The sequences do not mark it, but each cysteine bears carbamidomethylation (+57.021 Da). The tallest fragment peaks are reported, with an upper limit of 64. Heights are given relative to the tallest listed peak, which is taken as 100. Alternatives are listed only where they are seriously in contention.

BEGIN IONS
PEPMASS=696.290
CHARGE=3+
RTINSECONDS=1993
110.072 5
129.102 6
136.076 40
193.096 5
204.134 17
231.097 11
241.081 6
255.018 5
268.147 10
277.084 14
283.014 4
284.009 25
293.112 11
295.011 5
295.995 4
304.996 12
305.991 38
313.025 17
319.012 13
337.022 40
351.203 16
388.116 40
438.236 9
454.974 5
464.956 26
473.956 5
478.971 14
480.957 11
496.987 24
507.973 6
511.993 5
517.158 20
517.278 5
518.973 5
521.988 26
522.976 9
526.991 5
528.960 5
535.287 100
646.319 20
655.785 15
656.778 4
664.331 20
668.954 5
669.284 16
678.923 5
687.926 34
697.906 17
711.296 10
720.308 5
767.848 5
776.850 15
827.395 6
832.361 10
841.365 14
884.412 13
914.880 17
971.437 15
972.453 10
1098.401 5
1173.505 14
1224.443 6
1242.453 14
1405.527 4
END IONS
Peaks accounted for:
204.134: y2
351.203: y3
438.236: y4
535.287: y5
268.147: y5^2+
664.331: y6
827.395: y7
884.412: y8
971.437: y9
1173.505: y11
655.785: y12^2+
720.308: y13^2+
776.850: y14^2+
841.365: y15^2+
914.880: y16^2+
129.102: y1-H2O
517.278: y5-H2O
646.319: y6-H2O
711.296: y13-H2O^2+
767.848: y14-H2O^2+
832.361: y15-H2O^2+
241.081: b2-H2O
388.116: b3-H2O
517.158: b4-H2O
1098.401: b9-H2O
1242.453: b11-H2O
1405.527: b12-H2O
231.097: a2
277.084: int. EM(+15.99)
293.112: int. YE
110.072: imm(H)
136.076: imm(Y)
Top candidate: EEM(+15.99)ELEHSDSGYEPSFGK
Assignment confidence: almost certain
Modifications: oxidation on M3 | Formula: C88H127N21O36S | Bonds covered: 14 of 17 | Protein: Lebercilin-like protein (LCA5L, O95447) | Location: 563-580 | Protein's organism: Homo sapiens | Observed mass: 2085.848 Da

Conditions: The sample was sourced from Homo sapiens. Proteins were proteolysed with trypsin. Fragment ions were generated by HCD.